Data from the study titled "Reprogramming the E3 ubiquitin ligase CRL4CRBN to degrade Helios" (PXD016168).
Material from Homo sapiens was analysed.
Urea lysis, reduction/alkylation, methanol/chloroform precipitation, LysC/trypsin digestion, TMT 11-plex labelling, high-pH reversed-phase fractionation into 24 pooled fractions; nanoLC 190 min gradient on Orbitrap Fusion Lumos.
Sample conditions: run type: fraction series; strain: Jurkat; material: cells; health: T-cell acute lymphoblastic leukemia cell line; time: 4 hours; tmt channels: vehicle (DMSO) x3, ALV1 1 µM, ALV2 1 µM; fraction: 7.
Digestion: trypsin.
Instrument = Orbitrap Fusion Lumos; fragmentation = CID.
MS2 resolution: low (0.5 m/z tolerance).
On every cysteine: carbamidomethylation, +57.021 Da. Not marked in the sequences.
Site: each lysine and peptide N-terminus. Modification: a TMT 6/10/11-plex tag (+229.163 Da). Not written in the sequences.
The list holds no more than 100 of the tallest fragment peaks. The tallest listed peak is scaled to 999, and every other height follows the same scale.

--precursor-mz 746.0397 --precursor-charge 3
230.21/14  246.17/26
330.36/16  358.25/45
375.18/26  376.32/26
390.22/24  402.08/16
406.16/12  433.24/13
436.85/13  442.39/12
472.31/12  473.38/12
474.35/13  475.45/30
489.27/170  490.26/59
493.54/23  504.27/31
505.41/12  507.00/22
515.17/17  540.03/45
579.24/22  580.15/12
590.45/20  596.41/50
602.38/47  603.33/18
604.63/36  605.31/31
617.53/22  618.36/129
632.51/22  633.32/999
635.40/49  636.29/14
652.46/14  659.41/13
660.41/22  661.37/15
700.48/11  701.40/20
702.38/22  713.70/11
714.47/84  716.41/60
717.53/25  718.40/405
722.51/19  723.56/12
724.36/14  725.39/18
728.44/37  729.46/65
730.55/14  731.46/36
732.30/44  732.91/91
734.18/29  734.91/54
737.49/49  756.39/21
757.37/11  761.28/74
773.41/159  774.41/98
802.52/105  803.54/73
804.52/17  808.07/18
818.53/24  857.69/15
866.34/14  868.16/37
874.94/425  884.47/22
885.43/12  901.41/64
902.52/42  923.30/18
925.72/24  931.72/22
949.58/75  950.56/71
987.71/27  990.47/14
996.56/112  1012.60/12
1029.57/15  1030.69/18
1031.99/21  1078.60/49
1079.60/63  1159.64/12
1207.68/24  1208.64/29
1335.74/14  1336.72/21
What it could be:
* MLWAAFEEQQGNINEAR, near certain, 99%
Mods: only the fixed ones | Explained intensity: 26% | Bonds covered: 13 of 16 | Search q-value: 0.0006 | Protein: Pre-mRNA-processing factor 39 (PRPF39, Q86UA1) | Protein's organism: Homo sapiens | Peptide ends: one end was not made by the enzyme | Residues whose order the peaks leave open: M1-W3, A16-R17
Ion assignments: y2 246.17 | y3-17 358.25 | y3 375.18 | y4 489.27 | y4 13C 490.26 | y5 602.38 | y5 13C 603.33 | a3 632.51 | b3 660.41 | b4-17 714.47 | y6 716.41 | y6 13C 717.53 | b4 731.46 | y7-17 756.39 | y7-17 13C 757.37 | y7 773.41 | y7 13C 774.41 | b5 802.52 | y8-17 884.47 | y8-17 13C 885.43 | y8 901.41 | y8 13C 902.52 | b6 949.58 | y9 1029.57 | b7 1078.60 | b8 1207.68 | b9 1335.74